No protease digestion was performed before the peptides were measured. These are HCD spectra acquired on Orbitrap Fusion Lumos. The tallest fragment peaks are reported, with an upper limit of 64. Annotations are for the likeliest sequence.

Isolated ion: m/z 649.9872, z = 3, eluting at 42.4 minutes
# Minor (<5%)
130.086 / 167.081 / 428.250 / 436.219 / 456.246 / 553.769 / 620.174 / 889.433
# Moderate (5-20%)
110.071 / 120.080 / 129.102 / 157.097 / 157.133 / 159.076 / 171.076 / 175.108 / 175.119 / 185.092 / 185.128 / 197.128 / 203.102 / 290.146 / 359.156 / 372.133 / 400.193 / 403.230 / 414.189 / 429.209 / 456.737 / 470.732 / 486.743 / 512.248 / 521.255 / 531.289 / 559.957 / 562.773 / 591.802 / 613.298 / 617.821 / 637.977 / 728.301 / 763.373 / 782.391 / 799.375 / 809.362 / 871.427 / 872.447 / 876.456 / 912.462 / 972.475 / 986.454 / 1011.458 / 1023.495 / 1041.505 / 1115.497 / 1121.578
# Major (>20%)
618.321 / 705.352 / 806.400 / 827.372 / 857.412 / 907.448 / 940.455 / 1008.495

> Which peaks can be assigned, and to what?
175.119 = y_1, 290.146 = y_2, 403.230 = y_3, 531.289 = y_4, 618.321 = y_5, 705.352 = y_6, 806.400 = y_7, 907.448 = y_8, 1008.495 = y_9, 1121.578 = y_10, 372.133 = b_3, 728.301 = b_7, 827.372 = b_8, 414.189 = b_8²⁺, 940.455 = b_9, 470.732 = b_9²⁺, 1041.505 = b_10, 521.255 = b_10²⁺, 889.433 = y_8-H2O, 171.076 = b_2-CH4SO, 763.373 = b_8-CH4SO, 809.362 = b_8-H2O, 876.456 = b_9-CH4SO, 1023.495 = b_10-H2O, 512.248 = b_10-H2O²⁺, 562.773 = b_11-H2O²⁺, 613.298 = b_12-H2O²⁺, 799.375 = a_8, 912.462 = a_9, 129.102 = int. GV-CO, 157.097 = int. GV, 159.076 = int. TG, 175.108 = int. TT-CO, 185.092 = int. TT-H2O, 203.102 = int. TT, 456.246 = int. PTTGV, 110.071 = imm. H

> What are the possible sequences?
SM[Oxidation]HPTTGVITTTSSQLDR
Certainty: high

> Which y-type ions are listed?
y1, y2, y3, y4, y5, y6, y7, y8, y9 and y10.

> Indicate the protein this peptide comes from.
Desmocollin-2 (DSC2, Q02487), residues 296 to 313.

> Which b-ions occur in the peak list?
b3, b7, b8, b9 and b10.

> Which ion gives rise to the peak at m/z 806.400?
Ion: y_7. m/z: 806.400. Corresponds to the last 7 residues (TSSQLDR), charge 1+.